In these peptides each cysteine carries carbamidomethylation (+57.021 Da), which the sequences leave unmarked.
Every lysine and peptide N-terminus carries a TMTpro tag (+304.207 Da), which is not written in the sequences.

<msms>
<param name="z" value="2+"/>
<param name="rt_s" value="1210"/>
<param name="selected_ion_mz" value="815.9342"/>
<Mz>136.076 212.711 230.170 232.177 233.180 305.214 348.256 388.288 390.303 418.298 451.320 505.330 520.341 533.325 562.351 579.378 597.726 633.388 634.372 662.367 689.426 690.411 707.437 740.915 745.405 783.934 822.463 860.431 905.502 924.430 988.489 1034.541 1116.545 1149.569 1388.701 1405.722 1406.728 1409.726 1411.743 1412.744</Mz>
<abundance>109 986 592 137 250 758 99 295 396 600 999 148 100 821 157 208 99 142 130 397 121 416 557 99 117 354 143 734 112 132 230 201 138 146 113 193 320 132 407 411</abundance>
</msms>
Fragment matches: y1+ at 451.32; y2+ at 579.38; y3+ at 707.44; y4+ at 822.46; b1+ at 418.30; b2+ at 533.33; b3+ at 662.37; b5+ at 924.43; y2-NH3+ at 562.35; y3-H2O+ at 689.43; y3-NH3+ at 690.41; y5-CH4SO+ at 905.50; y6-CH4SO+ at 1034.54; y7-CH4SO+ at 1149.57; b4-CH4SO+ at 745.41; b5-CH4SO+ at 860.43; b6-CH4SO+ at 988.49; b7-CH4SO+ at 1116.55; a1+ at 390.30; a2+ at 505.33; a3+ at 634.37; prec-CH4SO++ at 783.93; whole tag at 305.21
Suggested sequence: LDEM[Oxidation]DQQK
Assignment confidence: 0.99
Lower-ranked matches: nothing close
Chemical formula: C56[13C]14H117N13[15N]4O24S
Calculated mass: 1629.8529 Da
Explained intensity: 64%
Backbone bonds with an ion: 7 of 7
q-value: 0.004
Taxon: Rattus norvegicus

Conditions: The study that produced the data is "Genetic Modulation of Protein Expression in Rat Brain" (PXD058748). The material is from Rattus norvegicus. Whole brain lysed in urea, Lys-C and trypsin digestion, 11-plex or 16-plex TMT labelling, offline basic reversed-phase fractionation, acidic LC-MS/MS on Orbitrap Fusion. Recorded for this sample: material: whole brain. The proteins underwent trypsin digestion. Instrument = Orbitrap Fusion; fragmentation = HCD.